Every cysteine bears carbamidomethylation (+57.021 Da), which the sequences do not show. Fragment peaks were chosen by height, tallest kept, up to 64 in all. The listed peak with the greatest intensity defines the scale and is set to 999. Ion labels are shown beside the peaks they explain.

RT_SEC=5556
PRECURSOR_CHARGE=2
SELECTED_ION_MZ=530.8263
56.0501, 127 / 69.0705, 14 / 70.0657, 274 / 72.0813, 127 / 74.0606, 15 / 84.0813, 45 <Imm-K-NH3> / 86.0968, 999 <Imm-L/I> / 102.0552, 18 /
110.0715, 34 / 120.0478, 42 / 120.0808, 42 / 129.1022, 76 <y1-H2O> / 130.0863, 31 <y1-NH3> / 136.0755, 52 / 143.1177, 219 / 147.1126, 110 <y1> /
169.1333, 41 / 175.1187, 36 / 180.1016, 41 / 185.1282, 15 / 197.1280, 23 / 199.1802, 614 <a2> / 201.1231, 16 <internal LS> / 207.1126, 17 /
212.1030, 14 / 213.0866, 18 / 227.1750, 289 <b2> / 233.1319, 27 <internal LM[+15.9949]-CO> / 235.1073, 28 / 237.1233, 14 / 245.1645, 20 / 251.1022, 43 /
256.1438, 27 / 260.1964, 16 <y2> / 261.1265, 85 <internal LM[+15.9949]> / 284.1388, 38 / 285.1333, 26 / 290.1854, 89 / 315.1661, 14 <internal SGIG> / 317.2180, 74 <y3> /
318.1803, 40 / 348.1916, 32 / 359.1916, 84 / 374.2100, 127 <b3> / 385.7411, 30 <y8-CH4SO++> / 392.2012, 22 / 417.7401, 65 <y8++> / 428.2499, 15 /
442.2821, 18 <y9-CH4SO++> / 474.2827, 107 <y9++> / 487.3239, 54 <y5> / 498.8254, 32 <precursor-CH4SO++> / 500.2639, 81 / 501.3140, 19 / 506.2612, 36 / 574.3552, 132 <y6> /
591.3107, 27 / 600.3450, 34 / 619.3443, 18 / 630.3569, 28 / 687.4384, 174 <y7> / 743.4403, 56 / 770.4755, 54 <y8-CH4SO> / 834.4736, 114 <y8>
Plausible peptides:
1. ILM[+15.9949]LSGIGIK - 99%
PTMs: oxidation on M3
Chemical formula: C48H89N11O13S
Theoretical neutral mass: 1059.6362 Da
Error: +1.7 ppm
Share of listed intensity explained: 63%
Bond coverage: 8 of 9
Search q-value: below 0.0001
Protein: Glucose-methanol-choline oxidoreductase (CNAG_05258, J9VS38)
Location: 281-290
Protein's organism: Cryptococcus neoformans
Neutral mass: 1059.638 Da
Order not shown by the fragments: G6-I7

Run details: The sample was sourced from Cryptococcus neoformans VNI. Recorded for this sample: strain: clinical isolate 2807 (VNI); material: cytoplasmic protein extract of yeast cells; medium: minimal medium. For digestion, trypsin was used. Tandem mass spectra were obtained on Q Exactive HF.